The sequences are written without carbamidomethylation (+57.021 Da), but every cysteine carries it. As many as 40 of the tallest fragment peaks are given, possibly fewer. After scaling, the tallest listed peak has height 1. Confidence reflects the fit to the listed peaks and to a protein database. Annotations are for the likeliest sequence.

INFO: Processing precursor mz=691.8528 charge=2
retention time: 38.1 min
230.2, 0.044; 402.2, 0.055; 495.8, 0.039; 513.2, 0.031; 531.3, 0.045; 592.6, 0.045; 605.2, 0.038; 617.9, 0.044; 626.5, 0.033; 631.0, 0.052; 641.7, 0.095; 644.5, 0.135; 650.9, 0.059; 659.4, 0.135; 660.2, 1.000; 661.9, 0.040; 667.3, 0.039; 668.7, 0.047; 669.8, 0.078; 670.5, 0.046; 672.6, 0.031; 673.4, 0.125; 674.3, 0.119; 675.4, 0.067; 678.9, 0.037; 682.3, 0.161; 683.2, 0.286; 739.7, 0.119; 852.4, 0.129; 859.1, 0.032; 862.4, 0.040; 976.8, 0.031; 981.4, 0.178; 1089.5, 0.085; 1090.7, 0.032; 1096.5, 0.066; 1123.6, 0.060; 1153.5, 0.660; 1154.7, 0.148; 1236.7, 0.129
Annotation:
y5	592.6
y6	739.7
y7	852.4
y8	981.4
y9	1096.5
y10	1153.5
y11++	641.7
b2	230.2
b4	402.2
b5	531.3
b6	644.5
b8	862.4
b10	1123.6
b11	1236.7
b5-H2O	513.2
b6-H2O	626.5
parent-H2O++	683.2
y10 iso1	1154.7
Candidate peptides:
1. TKGDEIM[+15.9949]ANFLK, 0.99
Mods: oxidation on M7
Calculated mass: 1381.6912 Da
Mass error: -0.1 ppm
Backbone bonds with an ion: 10 of 11
Protein match: Uncharacterized protein (Tb10.61.3130, Q388M0)
Order taken from the database: N9-F10

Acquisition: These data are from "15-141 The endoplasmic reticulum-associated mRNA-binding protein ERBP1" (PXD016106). Organism: Trypanosoma brucei. Experimental condition: material: bloodstream-form cells, affinity-purified protein complexes; extract: tandem affinity purification eluate. For digestion, trypsin was used. Instrument = LTQ Orbitrap; fragmentation = CID. Fragments were measured at unit resolution, so match them within 0.5 m/z.